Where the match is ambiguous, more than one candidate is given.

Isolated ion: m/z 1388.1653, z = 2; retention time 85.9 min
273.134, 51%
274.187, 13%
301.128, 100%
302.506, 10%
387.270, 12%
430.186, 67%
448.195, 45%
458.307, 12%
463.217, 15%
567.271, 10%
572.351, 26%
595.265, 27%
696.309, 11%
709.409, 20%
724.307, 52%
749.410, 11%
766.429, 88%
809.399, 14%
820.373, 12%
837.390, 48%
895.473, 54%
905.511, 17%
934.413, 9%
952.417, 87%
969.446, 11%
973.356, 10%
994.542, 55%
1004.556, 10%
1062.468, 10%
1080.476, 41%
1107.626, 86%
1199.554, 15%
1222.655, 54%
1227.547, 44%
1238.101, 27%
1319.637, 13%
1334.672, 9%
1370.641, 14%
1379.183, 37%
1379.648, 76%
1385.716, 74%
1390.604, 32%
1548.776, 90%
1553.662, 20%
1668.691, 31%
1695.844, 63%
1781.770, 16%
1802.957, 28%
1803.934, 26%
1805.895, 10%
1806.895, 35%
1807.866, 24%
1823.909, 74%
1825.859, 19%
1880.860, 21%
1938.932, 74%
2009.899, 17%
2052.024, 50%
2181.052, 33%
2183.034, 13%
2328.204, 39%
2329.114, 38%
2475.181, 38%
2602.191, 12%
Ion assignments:
a2	273.134
y2	274.187
b2	301.128
y3	387.270
b3-H2O	430.186
b3	448.195
y4	458.307
a4	567.271
y5	572.351
b4	595.265
a5	696.309
y6	709.409
b5	724.307
y7-NH3	749.410
y7	766.429
a6	809.399
b6	837.390
y8	895.473
b7-H2O	934.413
b7	952.417
y9	994.542
b8-H2O	1062.468
b8	1080.476
y10	1107.626
a9	1199.554
y11	1222.655
b9	1227.547
y20++	1238.101
y21++	1319.637
precursor-NH3++	1379.648
y12	1385.716
b10	1390.604
y13	1548.776
b11	1553.662
b12	1668.691
y14	1695.844
b13	1781.770
y15-H2O	1805.895
y15-NH3	1806.895
y15	1823.909
b14	1880.860
y16	1938.932
b15	2009.899
y17	2052.024
y18	2181.052
y20	2475.181
Putative IDs:
- HYFFELDQFYYDIVEGHNAIVR (99%)
Mods: none | Elemental formula: C132H179N31O36 | Calculated mass: 2774.3129 Da | Mass error: +1.1 ppm | Cleavages seen: 20 of 21 | Observed mass: 2774.316 Da

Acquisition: The sample was obtained from Nasonia vitripennis. Proteins were proteolysed with trypsin. These spectra were measured on Q Exactive HF.